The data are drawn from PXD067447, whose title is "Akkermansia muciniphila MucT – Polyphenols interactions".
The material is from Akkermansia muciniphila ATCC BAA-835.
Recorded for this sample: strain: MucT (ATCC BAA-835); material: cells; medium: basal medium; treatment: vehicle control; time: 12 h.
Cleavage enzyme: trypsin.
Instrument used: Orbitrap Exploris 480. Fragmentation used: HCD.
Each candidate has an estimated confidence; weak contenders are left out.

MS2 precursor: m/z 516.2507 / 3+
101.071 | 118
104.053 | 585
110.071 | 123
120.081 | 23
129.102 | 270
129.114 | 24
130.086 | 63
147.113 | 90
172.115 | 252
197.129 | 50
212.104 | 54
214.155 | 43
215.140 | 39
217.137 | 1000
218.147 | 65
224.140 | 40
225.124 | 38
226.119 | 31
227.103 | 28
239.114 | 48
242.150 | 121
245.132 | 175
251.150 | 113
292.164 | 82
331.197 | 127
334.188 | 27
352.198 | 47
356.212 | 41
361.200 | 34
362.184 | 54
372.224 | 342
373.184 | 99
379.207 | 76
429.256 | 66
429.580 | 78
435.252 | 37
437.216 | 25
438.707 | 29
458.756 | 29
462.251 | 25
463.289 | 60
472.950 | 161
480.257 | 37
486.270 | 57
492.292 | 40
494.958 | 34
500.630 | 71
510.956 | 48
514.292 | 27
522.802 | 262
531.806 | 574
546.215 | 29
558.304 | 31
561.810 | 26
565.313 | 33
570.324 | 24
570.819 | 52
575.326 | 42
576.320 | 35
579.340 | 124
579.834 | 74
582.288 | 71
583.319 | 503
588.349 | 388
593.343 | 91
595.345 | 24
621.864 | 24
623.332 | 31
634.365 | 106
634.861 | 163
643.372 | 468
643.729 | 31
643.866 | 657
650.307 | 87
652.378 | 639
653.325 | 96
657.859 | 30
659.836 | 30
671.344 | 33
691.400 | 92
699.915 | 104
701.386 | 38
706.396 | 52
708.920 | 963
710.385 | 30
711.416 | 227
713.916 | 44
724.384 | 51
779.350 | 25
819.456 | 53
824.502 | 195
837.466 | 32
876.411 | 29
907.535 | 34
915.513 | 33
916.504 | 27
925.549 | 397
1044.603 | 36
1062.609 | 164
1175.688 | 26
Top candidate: ELNKDAPEGFDPSK (confidence 90%)
Mods: none | Molecular formula: C67H103N17O25 | Monoisotopic mass: 1545.7311 Da | Precursor mass error: -0.5 ppm | Backbone bonds with an ion: 5 of 13 | Protein match: Outer membrane chaperone Skp (OmpH) (Amuc_0405, B2UND1) | Position in protein: 183-196 | Protein's organism: Akkermansia muciniphila | Neutral mass: 1545.730 Da
Assignments: 129.102: y1-H2O, 331.197: y3, 653.325: b6-H2O, 147.113: y1, 650.307: y6, 582.288: b5-H2O, 130.086: y1-NH3, 215.140: a2, 225.124: b2-H2O, 671.344: b6, 438.707: y8++, 876.411: y8, 779.350: y7, 120.081: Imm-F
Apparently also in the isolation window: MLQLHTIKPNPGAK (3+), giving 245.132: b2, 372.224: y4, 486.270: b4, 583.319: y6, 623.332: b5, 711.416: y7, 724.384: b6, 824.502: y8, 837.466: b7, 925.549: y9, 1062.609: b9, 1175.688: y11